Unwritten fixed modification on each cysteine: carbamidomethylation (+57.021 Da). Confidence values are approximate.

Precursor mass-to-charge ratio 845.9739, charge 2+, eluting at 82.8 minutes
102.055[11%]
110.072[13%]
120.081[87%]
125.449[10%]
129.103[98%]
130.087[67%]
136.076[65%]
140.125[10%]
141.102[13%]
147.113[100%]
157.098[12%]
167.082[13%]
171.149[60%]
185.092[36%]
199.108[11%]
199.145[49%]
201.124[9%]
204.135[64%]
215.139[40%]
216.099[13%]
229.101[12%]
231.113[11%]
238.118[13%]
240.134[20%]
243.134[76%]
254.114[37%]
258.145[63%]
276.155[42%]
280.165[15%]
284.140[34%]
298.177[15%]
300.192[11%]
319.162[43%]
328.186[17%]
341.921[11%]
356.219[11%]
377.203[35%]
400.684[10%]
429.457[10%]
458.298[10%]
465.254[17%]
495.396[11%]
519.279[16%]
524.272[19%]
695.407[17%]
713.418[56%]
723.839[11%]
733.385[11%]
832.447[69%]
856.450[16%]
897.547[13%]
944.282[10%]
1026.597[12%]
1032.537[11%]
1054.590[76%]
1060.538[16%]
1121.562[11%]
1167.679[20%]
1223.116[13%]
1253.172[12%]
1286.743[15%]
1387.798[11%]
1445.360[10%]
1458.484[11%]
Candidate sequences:
- VVEISRLQEIFTEK (99%)
Mods: none | Monoisotopic mass: 1689.9301 Da | Error: +1.8 ppm | Share of listed intensity explained: 44% | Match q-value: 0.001 | Protein: Syntaxin-18 (Stx18, Q8VDS8) | Position in protein: 259-272 | Taxon: Mus musculus
Explained peaks: 102.055 -> immonium E | 120.081 -> immonium F | 129.103 -> y1-H2O | 130.087 -> y1-NH3 | 147.113 -> y1 | 171.149 -> a2 | 199.145 -> b2 | 258.145 -> y2-H2O | 276.155 -> y2 | 300.192 -> a3 | 328.186 -> b3 | 377.203 -> y3 | 524.272 -> y4 | 1026.597 -> a9 | 1054.590 -> b9 | 1167.679 -> b10

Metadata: Organism: Mus musculus. Sample details: fraction: SAX fraction pH 3. Digestion protease: trypsin. Ions fragmented via HCD.